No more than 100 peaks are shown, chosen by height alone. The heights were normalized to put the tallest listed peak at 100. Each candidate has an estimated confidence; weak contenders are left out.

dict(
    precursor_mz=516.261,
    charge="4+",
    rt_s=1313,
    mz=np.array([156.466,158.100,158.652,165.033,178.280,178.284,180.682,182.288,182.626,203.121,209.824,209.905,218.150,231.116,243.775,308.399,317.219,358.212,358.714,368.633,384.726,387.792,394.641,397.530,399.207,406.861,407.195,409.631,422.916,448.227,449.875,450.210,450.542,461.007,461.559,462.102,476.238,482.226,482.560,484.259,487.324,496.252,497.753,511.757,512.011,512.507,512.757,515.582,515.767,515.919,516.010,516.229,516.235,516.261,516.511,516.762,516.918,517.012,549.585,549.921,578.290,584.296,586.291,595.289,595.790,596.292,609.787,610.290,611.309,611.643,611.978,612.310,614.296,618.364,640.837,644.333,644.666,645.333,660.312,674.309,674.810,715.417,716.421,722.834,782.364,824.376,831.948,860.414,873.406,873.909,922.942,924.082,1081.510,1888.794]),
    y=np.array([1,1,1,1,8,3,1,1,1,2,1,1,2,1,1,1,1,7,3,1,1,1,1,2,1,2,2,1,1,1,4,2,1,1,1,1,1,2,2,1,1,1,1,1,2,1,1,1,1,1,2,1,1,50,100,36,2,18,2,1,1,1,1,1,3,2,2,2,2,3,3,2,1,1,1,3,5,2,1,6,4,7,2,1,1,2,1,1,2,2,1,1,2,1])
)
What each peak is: 203.121 = a_2, 218.150 = y_2, 231.116 = b_2, 317.219 = y_3, 358.212 = y_7²⁺, 358.714 = y_7²⁺ iso1, 399.207 = int. PMAV, 406.861 = b_10³⁺, 407.195 = b_10³⁺ iso1, 448.227 = b_7²⁺, 449.875 = b_11³⁺, 450.210 = b_11³⁺ iso1, 450.542 = b_11³⁺ iso2, 482.226 = b_12³⁺, 482.560 = b_12³⁺ iso1, 487.324 = y_5, 511.757 = prec-H2O⁴⁺, 512.011 = prec-H2O⁴⁺ iso1, 516.261 = prec⁴⁺, 516.511 = prec⁴⁺ iso1, 516.762 = prec⁴⁺ iso2, 517.012 = prec⁴⁺ iso3, 549.585 = b_14³⁺, 549.921 = b_14³⁺ iso1, 584.296 = y_11²⁺, 609.787 = b_10²⁺, 610.290 = b_10²⁺ iso1, 611.309 = y_16³⁺, 611.643 = y_16³⁺ iso1, 611.978 = y_16³⁺ iso2, 612.310 = y_16³⁺ iso3, 618.364 = y_6, 640.837 = y_12²⁺, 644.333 = y_17³⁺, 644.666 = y_17³⁺ iso1, 674.309 = b_11²⁺, 674.810 = b_11²⁺ iso1, 715.417 = y_7, 716.421 = y_7 iso1, 722.834 = b_12²⁺, 782.364 = b_6, 873.406 = b_15²⁺, 873.909 = b_15²⁺ iso1, 922.942 = b_16²⁺, 1081.510 = b_9
ID: MVERHEIEGHEPMAVVAK [99%]
Calculated mass: 2061.0136 Da
Share of listed intensity explained: 83%
Bond coverage: 12 of 17
Species: Bacillus subtilis
Residues the ladder does not order: E3-E6, E8-G9, A17-K18

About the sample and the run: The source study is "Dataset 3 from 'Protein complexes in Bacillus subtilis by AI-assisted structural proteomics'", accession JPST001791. Biological source: Bacillus subtilis subsp. subtilis str. 168. Proteolysis: trypsin. These spectra were measured on Orbitrap Fusion Lumos.